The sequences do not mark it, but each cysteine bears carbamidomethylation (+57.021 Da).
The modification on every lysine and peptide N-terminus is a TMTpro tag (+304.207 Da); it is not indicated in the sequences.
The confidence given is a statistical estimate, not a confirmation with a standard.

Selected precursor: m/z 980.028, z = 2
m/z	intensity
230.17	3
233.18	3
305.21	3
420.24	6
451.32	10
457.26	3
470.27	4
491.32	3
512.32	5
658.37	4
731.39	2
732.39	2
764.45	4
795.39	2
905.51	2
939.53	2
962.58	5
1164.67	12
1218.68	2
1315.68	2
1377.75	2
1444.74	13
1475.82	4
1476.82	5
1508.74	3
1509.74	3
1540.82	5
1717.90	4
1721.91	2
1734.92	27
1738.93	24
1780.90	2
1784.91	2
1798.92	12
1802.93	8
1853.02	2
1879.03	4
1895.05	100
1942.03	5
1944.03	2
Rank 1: DVM[Oxidation]EPFRPTDK
Confidence: 90%
Next best: none found
Elemental formula: C74[13C]14H141N17[15N]4O26S; Monoisotopic mass: 1958.0428 Da; Backbone bonds with an ion: 4 of 10; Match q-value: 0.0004; Species: Python bivittatus; Precursor neutral mass: 1958.041 Da
Labelled peaks:
305.21,tag ion
420.24,b1
451.32,y1
491.32,a2
731.39,b4-CH4SO
764.45,y4
795.39,b4
1164.67,y7
1444.74,b10-CH4SO
1475.82,y10-CH4SO
1476.82,y10-CH4SO 13C
1508.74,b10
1509.74,b10 13C

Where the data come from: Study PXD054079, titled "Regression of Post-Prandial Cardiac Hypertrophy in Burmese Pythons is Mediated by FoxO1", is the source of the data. Sample organism: Python bivittatus. Sample conditions: material: heart ventricle tissue; mixed: pooled feeding timepoints (TMT multiplex). The peptides come from proteins digested with trypsin. Instrument = Q Exactive HF-X. The peak lists were processed by MaxQuant, which moves fragments of known charge to their 1+ m/z.